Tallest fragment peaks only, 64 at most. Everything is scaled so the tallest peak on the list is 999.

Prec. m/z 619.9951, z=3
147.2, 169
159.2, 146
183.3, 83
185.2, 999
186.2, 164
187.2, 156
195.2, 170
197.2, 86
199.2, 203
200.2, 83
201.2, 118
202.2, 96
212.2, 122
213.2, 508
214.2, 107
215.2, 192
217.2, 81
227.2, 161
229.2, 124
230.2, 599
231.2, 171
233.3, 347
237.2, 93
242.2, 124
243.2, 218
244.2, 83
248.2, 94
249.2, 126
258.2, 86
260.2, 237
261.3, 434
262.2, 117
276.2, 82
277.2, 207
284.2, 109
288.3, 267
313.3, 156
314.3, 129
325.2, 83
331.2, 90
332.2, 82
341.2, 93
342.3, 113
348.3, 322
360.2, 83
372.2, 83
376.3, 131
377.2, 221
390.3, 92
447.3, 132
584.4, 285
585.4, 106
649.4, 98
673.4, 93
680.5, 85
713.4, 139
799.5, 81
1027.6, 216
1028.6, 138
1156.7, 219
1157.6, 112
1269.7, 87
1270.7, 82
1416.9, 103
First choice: VLTQFLESNLEHVSNK - high
Molecular formula: C82H132N22O27 | Calculated monoisotopic mass: 1856.9632 Da | Precursor error: +0.1 ppm | Explained intensity: 43% | Bond coverage: 11 of 15 | Protein match: Heterogeneous nuclear ribonucleoprotein Q isoform X1 (LOC408775, A0A7M7L8S5) | Location: 77-92 | Species: Apis mellifera | Precursor neutral mass: 1856.963 Da | Order not shown by the fragments: V1-L2, T3-Q4, S8-L10
Explained peaks: {"y1+": 147.2, "y2+": 261.3, "y3+": 348.3, "y4+": 447.3, "y5+": 584.4, "y6+": 713.4, "y9+": 1027.6, "y10+": 1156.7, "y11+": 1269.7, "y12+": 1416.9, "b2+": 213.2, "b14++": 799.5, "y2-H2O+": 243.2, "y3-NH3+": 331.2, "b2-H2O+": 195.2, "a2+": 185.2, "y5+ iso1": 585.4, "y9+ iso1": 1028.6, "y10+ iso1": 1157.6, "y11+ iso1": 1270.7}

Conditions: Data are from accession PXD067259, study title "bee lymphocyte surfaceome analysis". The sample comes from Apis mellifera. The sample: material: hemocytes; extract: cell-surface tryptic shaving peptides. The digestion used trypsin. Precursors were fragmented using HCD; instrument: Orbitrap Exploris 240. MS2 resolution: low (0.5 m/z tolerance).